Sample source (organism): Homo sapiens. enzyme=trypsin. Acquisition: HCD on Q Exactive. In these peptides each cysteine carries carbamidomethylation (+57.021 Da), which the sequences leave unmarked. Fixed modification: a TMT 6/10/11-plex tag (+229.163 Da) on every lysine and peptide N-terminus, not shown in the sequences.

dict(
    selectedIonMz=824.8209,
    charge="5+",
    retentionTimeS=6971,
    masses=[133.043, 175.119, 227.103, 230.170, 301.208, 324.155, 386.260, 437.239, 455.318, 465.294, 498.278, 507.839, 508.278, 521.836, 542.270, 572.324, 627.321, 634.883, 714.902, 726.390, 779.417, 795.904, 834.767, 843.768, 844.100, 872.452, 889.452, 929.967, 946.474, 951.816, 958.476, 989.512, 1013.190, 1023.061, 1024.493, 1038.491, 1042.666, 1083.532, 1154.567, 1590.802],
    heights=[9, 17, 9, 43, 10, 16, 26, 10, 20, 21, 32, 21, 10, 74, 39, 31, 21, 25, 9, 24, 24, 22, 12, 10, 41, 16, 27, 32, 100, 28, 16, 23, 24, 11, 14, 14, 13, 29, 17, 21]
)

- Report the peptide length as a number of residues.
  It contains 31 residues.

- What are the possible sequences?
  AVGDKLPECEADDGCPKPPEIAHGYVEHSVR 99%

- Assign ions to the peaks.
  133.043: imm C(cam)
175.119: y1
227.103: int. PE
230.170: intact tag
301.208: b1
324.155: int. PPE
437.239: int. PPEI
455.318: int. PK
465.294: b5++
498.278: y4
508.278: int. PPEIA
521.836: b6++
542.270: y9++
572.324: b4
627.321: y5
634.883: b8++
714.902: b9++
726.390: y6
779.417: b10++
795.904: y14++
844.100: b17+++
872.452: b12++
889.452: y7
929.967: b13++
946.474: y8
951.816: b20+++
958.476: b14++
989.512: b21+++
1013.190: b22+++
1023.061: y16++
1038.491: b15++
1042.666: b6
1083.532: y9
1154.567: y10
1590.802: y14

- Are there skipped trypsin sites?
  1, namely after K5.

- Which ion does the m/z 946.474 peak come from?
  m/z 946.474, ion y8, the last 8 residues (GYVEHSVR), charge 1+.